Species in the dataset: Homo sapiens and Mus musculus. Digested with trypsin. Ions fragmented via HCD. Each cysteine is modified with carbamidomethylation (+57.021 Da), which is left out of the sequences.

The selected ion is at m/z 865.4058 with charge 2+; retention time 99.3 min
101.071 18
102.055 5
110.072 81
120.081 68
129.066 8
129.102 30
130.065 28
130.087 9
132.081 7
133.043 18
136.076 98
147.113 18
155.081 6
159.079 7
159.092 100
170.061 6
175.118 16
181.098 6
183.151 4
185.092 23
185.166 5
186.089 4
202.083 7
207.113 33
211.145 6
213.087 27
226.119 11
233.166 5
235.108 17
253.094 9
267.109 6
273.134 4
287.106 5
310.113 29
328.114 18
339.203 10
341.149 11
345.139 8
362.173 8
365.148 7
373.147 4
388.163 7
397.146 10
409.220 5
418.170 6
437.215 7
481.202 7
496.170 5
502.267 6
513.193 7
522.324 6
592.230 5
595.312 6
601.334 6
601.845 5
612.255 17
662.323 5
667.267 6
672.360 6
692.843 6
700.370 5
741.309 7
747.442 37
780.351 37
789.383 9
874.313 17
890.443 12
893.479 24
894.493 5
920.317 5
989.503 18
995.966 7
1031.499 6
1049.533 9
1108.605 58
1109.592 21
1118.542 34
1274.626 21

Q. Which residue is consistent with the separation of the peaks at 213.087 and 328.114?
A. The gap is 115.027, which matches aspartate (D), residue mass 115.027.

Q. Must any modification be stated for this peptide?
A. Modifications to report: none.

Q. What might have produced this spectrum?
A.
  DPDQGVEVTGHFETAK (confidence 0.99)

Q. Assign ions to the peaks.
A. 147.113 (y1), 595.312 (y5), 789.383 (y7), 890.443 (y8), 989.503 (y9), 1118.542 (y10), 1274.626 (y12), 213.087 (b2), 328.114 (b3), 513.193 (b5), 612.255 (b6), 741.309 (b7), 129.102 (y1-H2O), 130.087 (y1-NH3), 437.215 (y8-NH3^2), 692.843 (y13-H2O^2), 496.170 (b5-NH3), 185.092 (a2), 101.071 (imm(Q)), 102.055 (imm(E)), 110.072 (imm(H)), 120.081 (imm(F))

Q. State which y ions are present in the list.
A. y1, y5, y7, y8, y9, y10 and y12.

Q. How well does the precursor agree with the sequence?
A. The deviation from the calculated m/z of 865.4050 is +0.9 ppm.